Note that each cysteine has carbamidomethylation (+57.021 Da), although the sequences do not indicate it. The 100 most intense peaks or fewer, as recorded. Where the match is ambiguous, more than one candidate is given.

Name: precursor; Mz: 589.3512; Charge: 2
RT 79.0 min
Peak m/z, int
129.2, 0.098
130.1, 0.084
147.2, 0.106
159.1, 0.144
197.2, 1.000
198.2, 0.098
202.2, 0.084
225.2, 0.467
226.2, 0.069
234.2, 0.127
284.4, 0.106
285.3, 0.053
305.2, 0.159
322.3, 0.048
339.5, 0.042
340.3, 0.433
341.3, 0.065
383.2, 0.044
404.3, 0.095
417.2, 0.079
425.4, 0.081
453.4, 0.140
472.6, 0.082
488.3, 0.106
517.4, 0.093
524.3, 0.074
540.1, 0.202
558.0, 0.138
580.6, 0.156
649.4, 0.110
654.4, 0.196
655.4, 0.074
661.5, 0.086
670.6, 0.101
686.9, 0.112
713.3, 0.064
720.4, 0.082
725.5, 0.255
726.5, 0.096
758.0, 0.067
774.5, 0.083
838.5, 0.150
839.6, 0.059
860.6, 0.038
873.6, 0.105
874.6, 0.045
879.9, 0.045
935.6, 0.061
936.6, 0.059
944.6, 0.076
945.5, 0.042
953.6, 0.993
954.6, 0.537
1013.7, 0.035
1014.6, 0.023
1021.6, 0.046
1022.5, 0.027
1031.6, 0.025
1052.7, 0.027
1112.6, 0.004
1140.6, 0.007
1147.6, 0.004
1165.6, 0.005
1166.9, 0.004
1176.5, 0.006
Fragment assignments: 147.2 y1 +K, 234.2 y2 +S, 305.2 y3 +A, 404.3 y4 +V, 517.4 y5 +L, 654.4 y6 +H, 725.5 y7 +A, 838.5 y8 +L, 953.6 y9 +D, 1052.7 y10 +V, 225.2 b2 +(+26.02)-VV, 340.3 b3 +D, 453.4 b4 +L, 524.3 b5 +A, 661.5 b6 +H, 774.5 b7 +L, 873.6 b8 +V, 944.6 b9 +A, 1031.6 b10 +S, 129.2 y1-18, 935.6 y9-18, 322.3 b3-18, 1013.7 b10-18, 197.2 a2, 425.4 a4, 580.6 precursor-18^2+, 655.4 y6 iso1, 726.5 y7 iso1, 839.6 y8 iso1, 874.6 b8 iso1, 945.5 b9 iso1, 954.6 y9 iso1
Top candidate: (+26.02)-VVDLAHLVASK
Confidence: 0.55
Neutral mass: 1176.688 Da

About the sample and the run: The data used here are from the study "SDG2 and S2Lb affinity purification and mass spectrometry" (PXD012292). Taxon: Arabidopsis thaliana. Conditions of this sample: material: seedlings; time: 10 days old. The protease used was trypsin. The peptides were measured on Orbitrap Fusion. Fragment tolerance: 0.5 m/z.